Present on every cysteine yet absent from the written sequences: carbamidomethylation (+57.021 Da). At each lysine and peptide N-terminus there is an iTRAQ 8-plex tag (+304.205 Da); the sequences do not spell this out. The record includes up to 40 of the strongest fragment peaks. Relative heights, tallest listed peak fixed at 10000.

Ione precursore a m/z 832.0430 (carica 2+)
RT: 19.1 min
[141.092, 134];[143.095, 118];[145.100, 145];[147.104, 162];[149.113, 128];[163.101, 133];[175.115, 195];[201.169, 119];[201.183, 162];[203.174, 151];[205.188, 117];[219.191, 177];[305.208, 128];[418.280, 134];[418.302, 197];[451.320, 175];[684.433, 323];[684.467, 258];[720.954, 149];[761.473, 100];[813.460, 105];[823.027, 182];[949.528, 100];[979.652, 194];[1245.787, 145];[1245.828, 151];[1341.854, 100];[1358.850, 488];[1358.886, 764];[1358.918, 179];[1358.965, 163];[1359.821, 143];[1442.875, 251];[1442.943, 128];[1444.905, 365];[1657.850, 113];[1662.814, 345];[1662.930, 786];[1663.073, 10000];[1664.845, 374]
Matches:
1) LKEPSVLLR (85%)
Elemental formula: C62[13C]14H135N19[15N]2O19
Precursor mass error: +3.7 ppm
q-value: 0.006
Neutral mass: 1662.071 Da
Fragment ions:
[141.092, 134] <unknown>;[143.095, 118] <unknown>;[145.100, 145] <unknown>;[147.104, 162] <unknown>;[149.113, 128] <unknown>;[163.101, 133] <unknown>;[175.115, 195] <unknown>;[201.169, 119] <unknown>;[201.183, 162] <unknown>;[203.174, 151] <unknown>;[205.188, 117] <unknown>;[219.191, 177] <unknown>;[305.208, 128] <unknown>;[418.280, 134] <unknown>;[418.302, 197] <b1>;[451.320, 175] <unknown>;[684.433, 323] <y6>;[684.467, 258] <unknown>;[720.954, 149] <unknown>;[761.473, 100] <unknown>;[813.460, 105] <unknown>;[823.027, 182] <precursor-H2O²⁺>;[949.528, 100] <unknown>;[979.652, 194] <b3>;[1245.787, 145] <y8>;[1245.828, 151] <unknown>;[1341.854, 100] <unknown>;[1358.850, 488] <b7-NH3>;[1358.886, 764] <unknown>;[1358.918, 179] <unknown>;[1358.965, 163] <unknown>;[1359.821, 143] <unknown>;[1442.875, 251] <unknown>;[1442.943, 128] <unknown>;[1444.905, 365] <unknown>;[1657.850, 113] <unknown>;[1662.814, 345] <unknown>;[1662.930, 786] <unknown>;[1663.073, 10000] <precursor>;[1664.845, 374] <unknown>

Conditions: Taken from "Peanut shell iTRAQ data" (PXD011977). Derived from Arachis hypogaea. Sample conditions: run type: fraction series; material: shell; extract: high-pH reversed-phase peptide fraction; itraq channels: mixed treatment conditions. Digest: trypsin. Measured on TripleTOF 5600.